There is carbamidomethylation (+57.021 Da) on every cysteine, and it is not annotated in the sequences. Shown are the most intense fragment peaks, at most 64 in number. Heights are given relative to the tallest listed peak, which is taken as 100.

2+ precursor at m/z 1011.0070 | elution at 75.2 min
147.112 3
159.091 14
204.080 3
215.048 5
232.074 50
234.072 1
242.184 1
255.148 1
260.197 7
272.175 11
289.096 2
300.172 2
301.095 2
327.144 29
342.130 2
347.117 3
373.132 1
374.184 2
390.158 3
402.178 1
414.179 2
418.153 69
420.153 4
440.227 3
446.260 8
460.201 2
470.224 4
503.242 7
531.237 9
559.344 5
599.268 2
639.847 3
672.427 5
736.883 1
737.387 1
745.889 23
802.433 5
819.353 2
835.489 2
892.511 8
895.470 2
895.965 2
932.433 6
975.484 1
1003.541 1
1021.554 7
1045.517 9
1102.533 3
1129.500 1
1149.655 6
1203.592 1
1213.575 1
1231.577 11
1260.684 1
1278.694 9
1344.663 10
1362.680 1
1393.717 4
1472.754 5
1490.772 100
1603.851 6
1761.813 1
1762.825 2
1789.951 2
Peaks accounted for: 147.112 is y1 +K | 260.197 is y2 +I | 446.260 is y4 +GE | 559.344 is y5 +L | 672.427 is y6 +L | 835.489 is y7 +Y | 892.511 is y8 +G | 1021.554 is y9 +E | 1149.655 is y10 +K | 1278.694 is y11 +E | 639.847 is y11 2+ | 1393.717 is y12 +D | 1490.772 is y13 +P | 745.889 is y13 2+ | 1603.851 is y14 +I | 802.433 is y14 2+ | 895.470 is y15 2+ +W | 975.484 is y16 2+ +C | 232.074 is b2 +AC | 418.153 is b3 +W | 531.237 is b4 +I | 1129.500 is b9 | 1761.813 is b15 | 242.184 is y2-H2O | 1003.541 is y9-H2O | 1260.684 is y11-H2O | 1472.754 is y13-H2O | 736.883 is y13-H2O 2+ | 204.080 is a2 | 390.158 is a3 | 503.242 is a4 | 272.175 is WI-CO internal | 300.172 is WI internal | 342.130 is PDE internal | 347.117 is CW internal | 460.201 is CWI internal | 470.224 is PDEK internal | 599.268 is PDEKE internal | 159.091 is immonium W | 737.387 is y13-H2O 2+ isotope | 895.965 is y15 2+ isotope | 1762.825 is b15 isotope
Rank 1: ACWIPDEKEGYLLGEIK
Assignment confidence: 99%
Formula: C92H141N21O28S
Theoretical neutral mass: 2019.9976 Da
Explained intensity: 80%
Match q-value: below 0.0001
Neutral mass: 2019.999 Da

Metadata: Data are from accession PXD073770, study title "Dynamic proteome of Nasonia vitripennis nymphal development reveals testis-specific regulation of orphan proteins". Sampled organism(s): Nasonia vitripennis. The proteins underwent trypsin digestion. Data acquired on Q Exactive HF.